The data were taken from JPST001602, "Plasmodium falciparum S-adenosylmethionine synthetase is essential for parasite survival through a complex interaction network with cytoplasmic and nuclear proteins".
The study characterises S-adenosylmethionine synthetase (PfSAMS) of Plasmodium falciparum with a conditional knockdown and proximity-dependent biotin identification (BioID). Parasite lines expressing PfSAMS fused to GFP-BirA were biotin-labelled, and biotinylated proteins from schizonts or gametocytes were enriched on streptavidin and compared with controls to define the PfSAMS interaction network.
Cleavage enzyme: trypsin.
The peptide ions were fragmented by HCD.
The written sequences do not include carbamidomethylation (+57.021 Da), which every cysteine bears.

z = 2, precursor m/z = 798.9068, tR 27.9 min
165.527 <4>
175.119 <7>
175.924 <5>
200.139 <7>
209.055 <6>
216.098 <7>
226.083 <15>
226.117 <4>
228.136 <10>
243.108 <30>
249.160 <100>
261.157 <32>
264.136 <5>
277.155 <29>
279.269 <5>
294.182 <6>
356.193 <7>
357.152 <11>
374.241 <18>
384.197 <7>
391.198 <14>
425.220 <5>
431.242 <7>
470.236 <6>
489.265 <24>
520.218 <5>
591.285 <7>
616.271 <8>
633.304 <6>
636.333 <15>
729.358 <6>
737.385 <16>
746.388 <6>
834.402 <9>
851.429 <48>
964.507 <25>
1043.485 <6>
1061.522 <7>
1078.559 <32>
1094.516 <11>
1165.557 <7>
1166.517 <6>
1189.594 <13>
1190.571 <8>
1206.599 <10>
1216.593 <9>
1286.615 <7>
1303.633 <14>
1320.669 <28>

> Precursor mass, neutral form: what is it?
It comes to 1595.799 Da, via (m/z − 1.00728) × 2.

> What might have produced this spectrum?
#1 YINQNINTFDLNK (firm, 99%)

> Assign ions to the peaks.
a2	249.16
y7	851.43
y9	1078.56
y2	261.16
internal-NQ	243.11
b2	277.16
y11	1320.67
y8	964.51
y4	489.27
y3	374.24
y6	737.39
y5	636.33
b3	391.20
y11-NH3	1303.63
y10-NH3	1189.59
internal-NQN	357.15
y10	1206.60
internal-IN	228.14
y7-NH3	834.40
b5-NH3	616.27
internal-IN-CO	200.14
internal-INQ	356.19
y9-NH3	1061.52
internal-NT	216.10
internal-INQN	470.24
b5	633.30
b6-NH3	729.36
b6	746.39